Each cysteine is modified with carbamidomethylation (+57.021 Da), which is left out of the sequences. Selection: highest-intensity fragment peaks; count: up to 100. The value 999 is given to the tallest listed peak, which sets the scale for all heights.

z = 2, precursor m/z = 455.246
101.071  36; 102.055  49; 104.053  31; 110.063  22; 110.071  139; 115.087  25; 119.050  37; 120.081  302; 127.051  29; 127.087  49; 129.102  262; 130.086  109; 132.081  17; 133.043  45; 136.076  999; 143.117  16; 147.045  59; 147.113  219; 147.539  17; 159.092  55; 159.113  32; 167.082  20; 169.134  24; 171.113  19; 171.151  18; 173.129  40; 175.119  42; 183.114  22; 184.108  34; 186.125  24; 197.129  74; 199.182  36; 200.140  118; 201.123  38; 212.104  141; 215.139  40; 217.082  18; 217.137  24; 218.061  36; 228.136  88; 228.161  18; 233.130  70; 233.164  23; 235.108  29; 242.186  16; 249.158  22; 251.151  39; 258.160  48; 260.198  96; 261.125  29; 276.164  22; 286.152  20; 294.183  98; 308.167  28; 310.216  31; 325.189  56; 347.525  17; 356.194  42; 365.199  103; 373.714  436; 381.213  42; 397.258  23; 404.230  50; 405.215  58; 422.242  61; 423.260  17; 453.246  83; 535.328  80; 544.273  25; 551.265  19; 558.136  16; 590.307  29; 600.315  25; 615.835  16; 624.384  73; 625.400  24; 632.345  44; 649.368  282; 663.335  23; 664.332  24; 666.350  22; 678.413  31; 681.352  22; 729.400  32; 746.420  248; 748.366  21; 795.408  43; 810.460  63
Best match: YPNIQFK (99%)
Modified residues: none | Bonds covered: 6 of 6 | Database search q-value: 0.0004
Ion assignments: 101.071 is Imm-Q, 120.081 is Imm-F, 129.102 is y1-H2O, 130.086 is y1-NH3, 136.076 is Imm-Y, 147.113 is y1, 184.108 is int PN-CO, 200.140 is int NI-CO, 212.104 is int PN, 228.136 is int NI, 233.130 is a2, 261.125 is b2, 294.183 is y2, 325.189 is y5++, 356.194 is int NIQ, 365.199 is y6-NH3++, 373.714 is y6++, 404.230 is y3-H2O, 405.215 is y3-NH3, 422.242 is y3, 453.246 is int PNIQ, 535.328 is y4, 600.315 is int PNIQF, 632.345 is y5-NH3, 649.368 is y5, 729.400 is y6-NH3, 746.420 is y6

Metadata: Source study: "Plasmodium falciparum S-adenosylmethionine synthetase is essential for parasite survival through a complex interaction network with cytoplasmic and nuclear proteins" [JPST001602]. The sample: organism: Plasmodium falciparum; strain: NF54; extract: streptavidin pull-down of biotinylated proteins; method: nanoLC-MS/MS Orbitrap Exploris 480 DDA positive mode. The protease used was trypsin. MS2 fragmentation method: HCD.